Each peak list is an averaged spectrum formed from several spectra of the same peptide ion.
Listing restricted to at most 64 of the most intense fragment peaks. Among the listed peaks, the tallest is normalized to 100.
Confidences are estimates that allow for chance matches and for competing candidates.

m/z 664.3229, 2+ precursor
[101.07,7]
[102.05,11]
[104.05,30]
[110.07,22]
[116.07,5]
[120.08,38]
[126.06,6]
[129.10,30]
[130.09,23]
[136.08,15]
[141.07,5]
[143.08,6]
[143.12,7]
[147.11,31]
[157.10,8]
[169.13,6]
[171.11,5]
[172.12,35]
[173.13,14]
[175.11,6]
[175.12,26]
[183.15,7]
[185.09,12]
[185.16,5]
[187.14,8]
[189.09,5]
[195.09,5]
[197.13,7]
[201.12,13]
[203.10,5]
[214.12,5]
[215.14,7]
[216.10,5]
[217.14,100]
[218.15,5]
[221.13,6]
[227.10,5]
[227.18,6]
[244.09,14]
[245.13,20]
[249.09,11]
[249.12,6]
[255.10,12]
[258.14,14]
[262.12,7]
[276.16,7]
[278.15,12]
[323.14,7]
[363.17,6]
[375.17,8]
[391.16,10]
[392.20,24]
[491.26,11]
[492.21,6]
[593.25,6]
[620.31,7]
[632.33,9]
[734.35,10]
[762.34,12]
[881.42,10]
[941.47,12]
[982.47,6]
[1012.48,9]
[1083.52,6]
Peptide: MLTTFNEVNMK
Confidence: confident
Modifications: none | Calculated monoisotopic mass: 1326.6312 Da | Explained intensity: 60% | Bond coverage: 9 of 10 | Protein: Dihydrolipoyllysine-residue succinyltransferase component of 2-oxoglutarate dehydrogenase complex (sucB, P0AFG6) | Position in protein: 201-211 | Protein's organism: Escherichia coli | Residues the ladder does not order: M1-L2
Peak labels:
[101.07,7] <?>
[102.05,11] <imm. E>
[104.05,30] <imm. M>
[110.07,22] <?>
[116.07,5] <?>
[120.08,38] <imm. F>
[126.06,6] <?>
[129.10,30] <y1-18>
[130.09,23] <y1-17>
[136.08,15] <?>
[141.07,5] <?>
[143.08,6] <?>
[143.12,7] <?>
[147.11,31] <y1>
[157.10,8] <?>
[169.13,6] <?>
[171.11,5] <?>
[172.12,35] <?>
[173.13,14] <?>
[175.11,6] <internal-TT-28>
[175.12,26] <?>
[183.15,7] <?>
[185.09,12] <internal-TT-18>
[185.16,5] <?>
[187.14,8] <internal-LT-28>
[189.09,5] <?>
[195.09,5] <?>
[197.13,7] <internal-LT-18>
[201.12,13] <?>
[203.10,5] <internal-TT>
[214.12,5] <internal-VN>
[215.14,7] <internal-LT>
[216.10,5] <internal-NE-28>
[217.14,100] <a2>
[218.15,5] <?>
[221.13,6] <internal-TF-28>
[227.10,5] <?>
[227.18,6] <?>
[244.09,14] <internal-NE>
[245.13,20] <b2>
[249.09,11] <?>
[249.12,6] <internal-TF>
[255.10,12] <?>
[258.14,14] <?>
[262.12,7] <internal-FN>
[276.16,7] <?>
[278.15,12] <y2>
[323.14,7] <?>
[363.17,6] <internal-TFN>
[375.17,8] <y3-17>
[391.16,10] <internal-FNE>
[392.20,24] <y3>
[491.26,11] <y4>
[492.21,6] <internal-TFNE>
[593.25,6] <?>
[620.31,7] <y5>
[632.33,9] <?>
[734.35,10] <y6>
[762.34,12] <?>
[881.42,10] <y7>
[941.47,12] <?>
[982.47,6] <y8>
[1012.48,9] <?>
[1083.52,6] <y9>

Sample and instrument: The sample was prepared from Escherichia coli. Fragmented using HCD.